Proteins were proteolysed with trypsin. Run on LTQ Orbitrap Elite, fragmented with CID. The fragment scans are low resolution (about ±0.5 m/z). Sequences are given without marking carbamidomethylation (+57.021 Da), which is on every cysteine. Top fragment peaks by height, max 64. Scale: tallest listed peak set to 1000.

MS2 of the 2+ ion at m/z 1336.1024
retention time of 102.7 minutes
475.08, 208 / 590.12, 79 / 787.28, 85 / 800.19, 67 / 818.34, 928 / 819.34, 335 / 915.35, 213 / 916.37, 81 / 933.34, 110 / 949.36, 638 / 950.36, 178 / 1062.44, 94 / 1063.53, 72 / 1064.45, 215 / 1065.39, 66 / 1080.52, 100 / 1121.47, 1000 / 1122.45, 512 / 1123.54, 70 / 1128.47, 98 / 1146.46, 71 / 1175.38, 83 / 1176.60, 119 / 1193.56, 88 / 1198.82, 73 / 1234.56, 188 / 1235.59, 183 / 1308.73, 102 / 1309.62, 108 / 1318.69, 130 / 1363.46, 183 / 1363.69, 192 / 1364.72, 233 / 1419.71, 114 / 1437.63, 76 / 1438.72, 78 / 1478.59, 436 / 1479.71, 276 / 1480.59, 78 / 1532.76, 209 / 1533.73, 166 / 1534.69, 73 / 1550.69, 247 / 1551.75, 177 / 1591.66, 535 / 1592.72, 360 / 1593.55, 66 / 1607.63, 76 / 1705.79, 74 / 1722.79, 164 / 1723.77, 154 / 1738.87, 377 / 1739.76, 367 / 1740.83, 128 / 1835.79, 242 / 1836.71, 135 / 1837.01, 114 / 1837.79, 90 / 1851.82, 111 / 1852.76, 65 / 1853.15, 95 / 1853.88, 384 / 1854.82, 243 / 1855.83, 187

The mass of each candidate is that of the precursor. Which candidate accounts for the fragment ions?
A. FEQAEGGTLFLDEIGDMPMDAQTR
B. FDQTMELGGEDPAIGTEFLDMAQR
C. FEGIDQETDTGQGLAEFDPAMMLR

A fits best.

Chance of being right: 0.99
Assignments:
m/z 475.08: y4
m/z 590.12: y5 +D
m/z 818.34: y7 +PM
m/z 949.36: y8 +M
m/z 1064.45: y9 +D
m/z 1121.47: y10 +G
m/z 1234.56: y11 +I
m/z 1363.69: y12 +E
m/z 1478.59: y13 +D
m/z 1591.66: y14 +L
m/z 1738.87: y15 +F
m/z 1851.82: y16 +L
m/z 933.34: b9
m/z 1080.52: b10 +F
m/z 1193.56: b11 +L
m/z 1437.63: b13 +DE
m/z 1550.69: b14 +I
m/z 1607.63: b15 +G
m/z 1722.79: b16 +D
m/z 1853.88: b17 +M
m/z 800.19: y7-H2O
m/z 787.28: y14-H2O++
m/z 915.35: b9-H2O
m/z 1062.44: b10-H2O
m/z 1176.60: b11-NH3
m/z 1419.71: b13-H2O
m/z 1532.76: b14-H2O
m/z 1705.79: b16-NH3
m/z 1835.79: b17-H2O
m/z 819.34: y7 iso1
m/z 950.36: y8 iso1
m/z 1065.39: y9 iso1
m/z 1122.45: y10 iso1
m/z 1235.59: y11 iso1
m/z 1438.72: b13 iso1
m/z 1479.71: y13 iso1
m/z 1533.73: b14-H2O iso1
m/z 1551.75: b14 iso1
m/z 1592.72: y14 iso1
m/z 1723.77: b16 iso1
m/z 1739.76: y15 iso1
m/z 1836.71: b17-H2O iso1
m/z 1852.76: y16 iso1
m/z 1854.82: b17 iso1